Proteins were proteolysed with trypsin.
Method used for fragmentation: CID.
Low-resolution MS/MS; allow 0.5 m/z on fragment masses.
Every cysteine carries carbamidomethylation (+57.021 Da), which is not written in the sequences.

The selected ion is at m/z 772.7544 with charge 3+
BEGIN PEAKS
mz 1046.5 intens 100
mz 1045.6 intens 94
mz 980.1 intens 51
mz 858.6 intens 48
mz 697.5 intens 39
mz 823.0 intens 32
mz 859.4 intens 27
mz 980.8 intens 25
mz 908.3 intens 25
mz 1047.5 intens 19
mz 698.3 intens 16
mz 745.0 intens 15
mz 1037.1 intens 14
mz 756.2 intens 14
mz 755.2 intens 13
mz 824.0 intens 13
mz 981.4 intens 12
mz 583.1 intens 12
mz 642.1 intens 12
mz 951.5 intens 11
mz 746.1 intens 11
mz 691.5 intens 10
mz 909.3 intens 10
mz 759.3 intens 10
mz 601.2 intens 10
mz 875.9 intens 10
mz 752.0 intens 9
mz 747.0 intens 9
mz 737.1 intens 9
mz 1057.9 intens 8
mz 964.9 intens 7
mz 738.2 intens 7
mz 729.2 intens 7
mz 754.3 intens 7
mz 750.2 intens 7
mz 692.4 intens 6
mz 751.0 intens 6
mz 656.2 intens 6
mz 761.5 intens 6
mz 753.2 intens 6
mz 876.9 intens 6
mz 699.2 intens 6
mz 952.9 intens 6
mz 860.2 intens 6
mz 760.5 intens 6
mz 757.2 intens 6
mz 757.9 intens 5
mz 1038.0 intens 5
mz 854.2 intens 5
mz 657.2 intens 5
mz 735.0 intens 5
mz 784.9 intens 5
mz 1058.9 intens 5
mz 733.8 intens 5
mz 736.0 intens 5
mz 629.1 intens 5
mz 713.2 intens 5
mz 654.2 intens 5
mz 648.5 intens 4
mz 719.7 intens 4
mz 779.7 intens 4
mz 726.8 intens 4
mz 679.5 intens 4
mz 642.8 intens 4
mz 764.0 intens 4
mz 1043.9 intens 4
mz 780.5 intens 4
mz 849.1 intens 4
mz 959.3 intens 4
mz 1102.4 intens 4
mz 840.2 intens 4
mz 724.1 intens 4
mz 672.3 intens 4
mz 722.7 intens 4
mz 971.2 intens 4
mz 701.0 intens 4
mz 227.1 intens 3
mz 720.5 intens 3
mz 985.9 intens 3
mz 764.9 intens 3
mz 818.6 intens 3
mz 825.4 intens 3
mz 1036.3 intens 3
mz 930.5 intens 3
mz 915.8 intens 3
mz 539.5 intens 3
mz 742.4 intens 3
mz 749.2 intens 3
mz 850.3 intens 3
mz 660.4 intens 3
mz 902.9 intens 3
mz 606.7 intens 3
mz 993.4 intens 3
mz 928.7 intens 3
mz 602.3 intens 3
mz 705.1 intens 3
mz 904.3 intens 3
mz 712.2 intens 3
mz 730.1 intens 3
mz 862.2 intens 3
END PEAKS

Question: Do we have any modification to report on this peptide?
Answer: No.

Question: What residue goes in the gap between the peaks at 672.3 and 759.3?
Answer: For a gap of 87.0, the match is serine (S), with residue mass 87.0.

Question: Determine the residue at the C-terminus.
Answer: Lysine, symbol K.

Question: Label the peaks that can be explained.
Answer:
m/z 755.2: y7
m/z 698.3: y13++
m/z 823.0: y15++
m/z 858.6: y16++
m/z 908.3: y17++
m/z 951.5: y18++
m/z 980.1: y19++
m/z 1045.6: y20++
m/z 227.1: b2
m/z 601.2: b6
m/z 672.3: b7
m/z 759.3: b8
m/z 583.1: b6-H2O or y11++
m/z 602.3: b6 13C

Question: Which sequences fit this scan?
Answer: ILMGSVASYVMSNAHVPVTIVK 99%

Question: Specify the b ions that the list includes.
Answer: b2, b6, b7 and b8.

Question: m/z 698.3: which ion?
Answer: The peak at m/z 698.3 is assigned to y13++, which represents the last 13 residues (VMSNAHVPVTIVK), charge 2+.

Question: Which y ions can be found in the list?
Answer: y7, y13, y15, y16, y17, y18, y19 and y20.